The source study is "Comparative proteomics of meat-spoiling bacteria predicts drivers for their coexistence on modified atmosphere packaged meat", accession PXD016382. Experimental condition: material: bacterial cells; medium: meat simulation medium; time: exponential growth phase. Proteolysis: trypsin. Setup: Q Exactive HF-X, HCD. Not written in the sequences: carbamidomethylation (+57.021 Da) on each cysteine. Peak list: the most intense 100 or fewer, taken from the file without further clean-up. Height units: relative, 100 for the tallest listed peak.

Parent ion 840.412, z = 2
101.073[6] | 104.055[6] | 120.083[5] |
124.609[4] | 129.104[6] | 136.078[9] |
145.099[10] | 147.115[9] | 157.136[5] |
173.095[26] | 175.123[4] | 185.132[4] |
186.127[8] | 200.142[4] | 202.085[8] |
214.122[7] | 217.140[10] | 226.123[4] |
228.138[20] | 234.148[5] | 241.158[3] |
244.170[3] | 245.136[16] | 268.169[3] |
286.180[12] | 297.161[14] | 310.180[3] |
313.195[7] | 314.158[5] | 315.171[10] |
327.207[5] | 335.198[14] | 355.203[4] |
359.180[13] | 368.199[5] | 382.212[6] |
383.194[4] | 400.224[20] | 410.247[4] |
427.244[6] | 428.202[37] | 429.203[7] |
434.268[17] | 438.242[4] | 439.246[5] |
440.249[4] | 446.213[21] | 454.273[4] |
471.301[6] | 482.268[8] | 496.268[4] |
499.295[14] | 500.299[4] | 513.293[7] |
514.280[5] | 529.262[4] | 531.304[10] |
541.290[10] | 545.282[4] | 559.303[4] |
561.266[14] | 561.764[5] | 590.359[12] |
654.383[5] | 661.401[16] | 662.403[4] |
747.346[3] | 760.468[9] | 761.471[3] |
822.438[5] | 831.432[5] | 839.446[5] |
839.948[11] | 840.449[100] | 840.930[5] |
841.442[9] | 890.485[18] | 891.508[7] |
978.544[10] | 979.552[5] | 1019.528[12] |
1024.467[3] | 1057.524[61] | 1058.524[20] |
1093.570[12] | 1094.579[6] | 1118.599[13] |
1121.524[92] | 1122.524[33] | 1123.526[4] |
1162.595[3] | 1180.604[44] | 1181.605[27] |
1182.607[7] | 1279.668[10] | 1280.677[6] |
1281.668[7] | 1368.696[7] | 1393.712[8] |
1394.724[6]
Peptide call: MLNSIPGLENASM[Oxidation]MR
ID confidence: toss-up
Other contenders: MLNSIPGLENASMM[Oxidation]R, toss-up
Protein match: tRNA uridine 5-carboxymethylaminomethyl modification enzyme MnmG (trmF, A0A1D2KGJ1)
Location: 325-339
Taxon: Brochothrix thermosphacta
Marked peaks for the first candidate: 1121.524 y10, 1057.524 y10-CH4SO, 428.202 b4-H2O, 1122.524 y10 M+1, 446.213 b4, 1058.524 y10-CH4SO M+1, 245.136 b2, 297.161 int. LNS-H2O, 561.266 y10²⁺, 359.180 b3, 217.140 a2, 541.290 b5-H2O, 315.171 int. LNS, 531.304 a5, 429.203 b4-H2O M+1, 104.055 Imm-M, 561.764 y10²⁺ M+1, 529.262 y10-CH4SO²⁺, 355.203 int. SIPG, 559.303 b5, 175.123 y1, 1123.526 y10 M+2, 1024.467 y9, 268.169 int. IPG
Apparently also in the isolation window: TALNVSDSMVAGVVTSK (2+), giving 147.115 y1, 173.095 b2, 234.148 y2, 286.180 b3, 335.198 y3, 400.224 b4, 434.268 y4, 499.295 b5, 590.359 y6, 661.401 y7, 760.468 y8, 891.508 y9, 978.544 y10, 1093.570 y11, 1180.604 y12, 1279.668 y13, 1393.712 y14